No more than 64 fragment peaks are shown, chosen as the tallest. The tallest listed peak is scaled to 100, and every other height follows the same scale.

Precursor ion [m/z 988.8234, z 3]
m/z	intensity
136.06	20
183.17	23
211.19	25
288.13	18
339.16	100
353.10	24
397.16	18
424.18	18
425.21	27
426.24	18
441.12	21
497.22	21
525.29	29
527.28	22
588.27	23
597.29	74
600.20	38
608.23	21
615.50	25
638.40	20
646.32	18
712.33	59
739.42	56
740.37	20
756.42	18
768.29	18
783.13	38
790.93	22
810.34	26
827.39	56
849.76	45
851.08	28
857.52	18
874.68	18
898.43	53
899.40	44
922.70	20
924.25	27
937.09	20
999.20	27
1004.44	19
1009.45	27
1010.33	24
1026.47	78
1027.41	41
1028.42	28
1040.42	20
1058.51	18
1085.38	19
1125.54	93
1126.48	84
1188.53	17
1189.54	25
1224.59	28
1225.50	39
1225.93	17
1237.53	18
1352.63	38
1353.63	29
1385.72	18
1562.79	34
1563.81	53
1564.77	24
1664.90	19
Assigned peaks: {"y2 +LR": 288.13, "y3 +H": 425.21, "y5 +TA": 597.29, "y6 +D": 712.33, "y7 +D": 827.39, "y8 +A": 898.43, "y9 +Q": 1026.47, "y10 +V": 1125.54, "y11 +V": 1224.59, "y12 +Q": 1352.63, "y14 +PI": 1562.79, "b13": 1188.53, "y7-NH3": 810.34, "y9-NH3": 1009.45, "y9 isotope": 1027.41, "y12 isotope": 1353.63}
Shortlist:
1. GEGAAMM(+15.99)PIAGGELTPIQVVQADDTAHLR (about even, 55%)
2. GEGAAM(+15.99)MPIAGGELTPIQVVQADDTAHLR (about even, 45%)
Organism: Trichodesmium erythraeum

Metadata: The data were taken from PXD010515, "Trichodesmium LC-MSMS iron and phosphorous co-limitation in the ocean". The sample was prepared from Trichodesmium erythraeum IMS101. Recorded for this sample: strain: IMS101. The digesting enzyme was trypsin. MS/MS acquired on Orbitrap Fusion. Fragment tolerance: 0.5 m/z.